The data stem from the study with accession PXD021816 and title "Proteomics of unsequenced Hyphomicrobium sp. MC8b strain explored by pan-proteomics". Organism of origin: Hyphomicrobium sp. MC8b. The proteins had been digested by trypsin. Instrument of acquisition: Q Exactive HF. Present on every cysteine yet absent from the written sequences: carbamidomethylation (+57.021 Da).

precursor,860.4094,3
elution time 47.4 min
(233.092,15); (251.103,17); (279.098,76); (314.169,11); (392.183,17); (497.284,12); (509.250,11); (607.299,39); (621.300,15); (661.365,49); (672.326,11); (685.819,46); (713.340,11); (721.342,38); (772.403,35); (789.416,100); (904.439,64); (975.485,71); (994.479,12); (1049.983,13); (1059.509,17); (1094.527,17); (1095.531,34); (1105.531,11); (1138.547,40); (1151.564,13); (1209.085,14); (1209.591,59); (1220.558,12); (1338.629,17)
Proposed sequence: YDLAEIERNHEAYAQDGTVAASR 90%
Mass error: +0.6 ppm
Peaks accounted for: a2 at 251.10; b2 at 279.10; int LAE at 314.17; b3 at 392.18; b10²⁺ at 621.30; y7 at 661.37; b11²⁺ at 685.82; b12²⁺ at 721.34; y9 at 904.44; y10 at 975.49; y18²⁺ at 994.48; y19-H2O²⁺ at 1049.98; y20²⁺ at 1094.53; y11 at 1138.55; y12 at 1209.59; y13 at 1338.63